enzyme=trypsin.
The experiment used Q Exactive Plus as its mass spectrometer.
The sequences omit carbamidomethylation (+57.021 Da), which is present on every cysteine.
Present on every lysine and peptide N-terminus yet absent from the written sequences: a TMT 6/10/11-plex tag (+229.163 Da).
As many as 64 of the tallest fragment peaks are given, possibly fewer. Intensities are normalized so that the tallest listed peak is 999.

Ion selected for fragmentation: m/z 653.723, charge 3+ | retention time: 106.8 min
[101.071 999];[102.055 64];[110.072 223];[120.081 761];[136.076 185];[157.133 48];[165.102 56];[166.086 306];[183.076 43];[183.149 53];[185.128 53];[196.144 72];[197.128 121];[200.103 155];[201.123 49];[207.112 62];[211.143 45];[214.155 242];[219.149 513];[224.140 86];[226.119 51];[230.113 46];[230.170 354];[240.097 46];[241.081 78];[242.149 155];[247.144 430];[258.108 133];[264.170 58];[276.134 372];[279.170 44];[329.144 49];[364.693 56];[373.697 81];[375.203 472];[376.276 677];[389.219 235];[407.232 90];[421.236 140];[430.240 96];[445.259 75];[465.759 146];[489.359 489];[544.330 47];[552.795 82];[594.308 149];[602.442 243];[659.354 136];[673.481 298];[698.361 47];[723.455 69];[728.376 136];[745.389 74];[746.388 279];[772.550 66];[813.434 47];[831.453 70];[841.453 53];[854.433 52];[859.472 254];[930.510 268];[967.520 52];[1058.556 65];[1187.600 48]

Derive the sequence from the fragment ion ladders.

Charge 3+ and m/z 653.723 put the neutral mass of the precursor at 1958.147 Da.

y series, read from the C-terminus, beginning at water plus a proton (19.018):
y1 376.276: +357.258 = K(+229.16)
y2 489.359: +113.083 = L/I
y3 602.442: +113.083 = L/I
y4 673.481: +71.039 = A
y5 772.550: +99.069 = V
The whole peptide (MH+) lies 1186.60 above the last y ion, matching a gap of unknown composition

b series, N-terminal end first, starting from the mass of a proton (1.007):
b2 445.259: +444.252 = possibly N + T, or Q + S, after taking off the terminal +229.16
b3 544.330: +99.071 = V
b4 659.354: +115.024 = D
b5 746.388: +87.034 = S
b6 859.472: +113.084 = L/I
b7 930.510: +71.038 = A
b8 1058.556: +128.046 = Q
b9 1187.600: +129.044 = E

The steps fix [444.252]VDSLAQEVALLK, where a mass stands for residues that they leave open. Any L could be I.

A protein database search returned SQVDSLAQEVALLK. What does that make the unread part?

(tmt)-SQ accounts for the 444.252 gap (calc. 444.254).
Its calculated mass is 1958.145 Da, and the precursor gives 1958.147.

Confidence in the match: 99%
Explained peaks: Imm-Q at 101.07; Imm-E at 102.06; whole tag at 230.17; int. AQE at 329.14; y1 at 376.28; b2 at 445.26; y2 at 489.36; b3 at 544.33; y3 at 602.44; b4 at 659.35; y4 at 673.48; b5-H2O at 728.38; b5 at 746.39; y5 at 772.55; b6-H2O at 841.45; b6 at 859.47; b7 at 930.51; b8 at 1058.56; b9 at 1187.60